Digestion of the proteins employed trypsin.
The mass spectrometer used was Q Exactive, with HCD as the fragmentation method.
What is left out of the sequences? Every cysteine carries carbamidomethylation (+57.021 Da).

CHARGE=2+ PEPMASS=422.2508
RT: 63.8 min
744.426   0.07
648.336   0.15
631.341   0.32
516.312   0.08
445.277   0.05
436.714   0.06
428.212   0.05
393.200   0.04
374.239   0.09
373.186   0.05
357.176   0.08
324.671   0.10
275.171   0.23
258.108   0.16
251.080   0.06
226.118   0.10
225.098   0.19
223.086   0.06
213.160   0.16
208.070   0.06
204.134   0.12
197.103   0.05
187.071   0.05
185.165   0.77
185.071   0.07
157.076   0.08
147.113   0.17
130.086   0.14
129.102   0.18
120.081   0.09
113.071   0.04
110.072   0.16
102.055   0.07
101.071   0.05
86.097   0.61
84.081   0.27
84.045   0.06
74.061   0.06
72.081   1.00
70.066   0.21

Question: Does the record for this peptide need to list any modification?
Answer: No modification to report.

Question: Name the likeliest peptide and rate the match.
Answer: VLDAALGGK
Certainty: 0.99

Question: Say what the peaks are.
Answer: 72.081 = immonium V | 84.081 = immonium K-NH3 | 86.097 = immonium L/I | 129.102 = y1-H2O | 130.086 = y1-NH3 | 147.113 = y1 | 185.165 = a2 | 187.071 = internal DA | 204.134 = y2 | 213.160 = b2 | 258.108 = internal DAA | 374.239 = y4 | 445.277 = y5 | 516.312 = y6 | 631.341 = y7 | 744.426 = y8

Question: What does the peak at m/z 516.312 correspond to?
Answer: The peak at m/z 516.312 is assigned to y6, which represents the last 6 residues (AALGGK), charge 1+.

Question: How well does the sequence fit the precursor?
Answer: The error is +1.0 ppm, given a calculated m/z of 422.2504.

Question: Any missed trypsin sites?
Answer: None.